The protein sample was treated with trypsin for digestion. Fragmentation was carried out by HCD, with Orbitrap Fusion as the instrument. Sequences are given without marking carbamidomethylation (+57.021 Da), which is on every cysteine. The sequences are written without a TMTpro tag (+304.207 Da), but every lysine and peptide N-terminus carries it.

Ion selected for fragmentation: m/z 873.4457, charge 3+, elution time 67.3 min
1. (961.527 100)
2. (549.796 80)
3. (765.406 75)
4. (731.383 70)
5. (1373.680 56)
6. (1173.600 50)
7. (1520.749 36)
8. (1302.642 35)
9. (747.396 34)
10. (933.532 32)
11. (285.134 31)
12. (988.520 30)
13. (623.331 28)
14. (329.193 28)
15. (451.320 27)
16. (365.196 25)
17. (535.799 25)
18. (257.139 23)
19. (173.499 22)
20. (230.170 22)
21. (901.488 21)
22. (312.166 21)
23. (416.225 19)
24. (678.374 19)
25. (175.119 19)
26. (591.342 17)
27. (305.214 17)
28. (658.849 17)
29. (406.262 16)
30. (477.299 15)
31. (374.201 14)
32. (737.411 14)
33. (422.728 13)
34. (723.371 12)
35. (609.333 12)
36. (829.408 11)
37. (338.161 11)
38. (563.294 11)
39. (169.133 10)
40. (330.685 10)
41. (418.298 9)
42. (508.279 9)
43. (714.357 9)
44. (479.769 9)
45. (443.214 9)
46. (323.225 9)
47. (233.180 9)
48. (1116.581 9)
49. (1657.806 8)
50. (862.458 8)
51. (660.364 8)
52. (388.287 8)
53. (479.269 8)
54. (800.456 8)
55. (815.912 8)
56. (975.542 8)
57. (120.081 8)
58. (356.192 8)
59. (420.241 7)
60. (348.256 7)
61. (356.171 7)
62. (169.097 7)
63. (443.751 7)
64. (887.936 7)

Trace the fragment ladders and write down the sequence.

Since the precursor at m/z 873.4457 has charge 3+, its neutral mass is 2617.315 Da.

y ladder from the C-terminus, baseline water + proton = 19.018:
y1 175.119: +156.101 = R
y3 329.193: +154.074 = a gap that fits G + P (order open)
y4 416.225: +87.032 = S
y5 563.294: +147.069 = F
y7 731.383: +168.089 = a gap that fits A + P (order open)
y9 901.488: +170.105 = a gap that fits A + V, or G + L/I (order open)
y10 988.520: +87.032 = S
y11 1116.581: +128.061 = Q
y12 1173.600: +57.019 = G
y13 1302.642: +129.042 = E
y14 1373.680: +71.038 = A
y15 1520.749: +147.069 = F
y16 1657.806: +137.057 = H
Spacing between the final y ion and MH+: 960.52 = a stretch that the mass alone does not identify

With a proton (1.007) as the starting point, the b ladder from the N-terminus reads:
b1 406.262: +405.255 = T with the terminal +304.21
b2 477.299: +71.037 = A
b3 591.342: +114.043 = N
b4 678.374: +87.032 = S
b5 765.406: +87.032 = S
b6 862.458: +97.052 = P
b7 961.527: +99.069 = V

Combined: TANSSPVHFAEGQS(170.105 Da)(168.089 Da)FS(154.074 Da)R. These steps give only the mass of each gap.

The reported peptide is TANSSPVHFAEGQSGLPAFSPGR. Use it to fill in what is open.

GL accounts for the 170.105 gap (calc. 170.106).
PA accounts for the 168.089 gap (calc. 168.090).
PG accounts for the 154.074 gap (calc. 154.074).
Peptide mass: 2617.321 Da (calculated).

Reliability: almost certain
Assigned peaks: 120.081 imm(F); 169.097 int. PA; 175.119 y1; 257.139 int. HF-CO; 285.134 int. HF; 305.214 tag ion; 312.166 y3-NH3; 329.193 y3; 356.171 int. HFA; 406.262 b1; 416.225 y4; 477.299 b2; 549.796 b8²⁺; 563.294 y5; 591.342 b3; 623.331 b9²⁺; 658.849 b10²⁺; 660.364 b4-H2O; 678.374 b4; 714.357 y7-NH3; 723.371 b11²⁺; 731.383 y7; 737.411 a5; 747.396 b5-H2O; 765.406 b5; 815.912 b13²⁺; 829.408 y16²⁺; 862.458 b6; 887.936 b15²⁺; 901.488 y9; 933.532 a7; 961.527 b7; 988.520 y10; 1116.581 y11; 1173.600 y12; 1302.642 y13; 1373.680 y14; 1520.749 y15; 1657.806 y16